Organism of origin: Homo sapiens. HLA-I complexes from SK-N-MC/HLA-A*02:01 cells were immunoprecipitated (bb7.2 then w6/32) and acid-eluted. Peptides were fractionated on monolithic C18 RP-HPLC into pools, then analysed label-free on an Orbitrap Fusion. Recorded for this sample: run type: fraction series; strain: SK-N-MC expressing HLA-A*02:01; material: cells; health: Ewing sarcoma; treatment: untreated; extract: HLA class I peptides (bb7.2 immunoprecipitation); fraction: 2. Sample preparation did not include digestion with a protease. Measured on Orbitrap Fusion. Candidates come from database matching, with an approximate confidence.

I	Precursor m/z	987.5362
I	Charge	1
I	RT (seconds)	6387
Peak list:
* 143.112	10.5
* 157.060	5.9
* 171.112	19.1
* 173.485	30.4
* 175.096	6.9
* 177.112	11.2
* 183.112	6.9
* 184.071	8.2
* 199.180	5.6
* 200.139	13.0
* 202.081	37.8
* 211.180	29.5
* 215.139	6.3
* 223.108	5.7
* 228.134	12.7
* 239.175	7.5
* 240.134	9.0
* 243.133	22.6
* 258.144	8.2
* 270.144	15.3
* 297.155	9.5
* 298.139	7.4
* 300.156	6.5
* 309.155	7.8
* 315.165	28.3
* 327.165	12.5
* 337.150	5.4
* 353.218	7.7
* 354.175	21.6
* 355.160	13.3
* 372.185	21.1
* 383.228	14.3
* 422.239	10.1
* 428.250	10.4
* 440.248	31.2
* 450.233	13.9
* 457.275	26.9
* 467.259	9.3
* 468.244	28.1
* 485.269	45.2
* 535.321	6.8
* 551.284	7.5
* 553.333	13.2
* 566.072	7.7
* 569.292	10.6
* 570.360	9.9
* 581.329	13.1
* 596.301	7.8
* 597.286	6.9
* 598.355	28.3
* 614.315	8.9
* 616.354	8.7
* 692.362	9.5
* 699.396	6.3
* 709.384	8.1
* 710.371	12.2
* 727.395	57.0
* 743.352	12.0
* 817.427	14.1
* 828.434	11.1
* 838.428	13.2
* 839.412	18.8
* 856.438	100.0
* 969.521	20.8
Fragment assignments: 616.354 = y5, 817.427 = y7 +SN, 171.112 = b2 +GI, 258.144 = b3 +S, 372.185 = b4 +N, 485.269 = b5 +I, 598.355 = b6 +L, 727.395 = b7 +E, 856.438 = b8 +E, 243.133 = y2-H2O, 354.175 = b4-H2O, 355.160 = b4-NH3, 467.259 = b5-H2O, 468.244 = b5-NH3, 581.329 = b6-NH3, 709.384 = b7-H2O, 710.371 = b7-NH3, 838.428 = b8-H2O, 839.412 = b8-NH3, 457.275 = a5, 570.360 = a6, 699.396 = a7, 969.521 = parent-H2O, 184.071 = SN-H2O internal, 200.139 = NI-CO internal, 202.081 = SN internal, 228.134 = NI internal, 297.155 = ISN-H2O internal, 315.165 = ISN internal, 428.250 = ISNI internal
Best match: GISNILEEL (prob. 99%)
Modifications: none; Theoretical neutral mass: 986.5284 Da; Share of listed intensity explained: 64%; Bonds covered: 7 of 8; Source protein: T-complex protein 1 subunit delta (CCT4, P50991); Residues: 499-507; Residues whose order the peaks leave open: G1-I2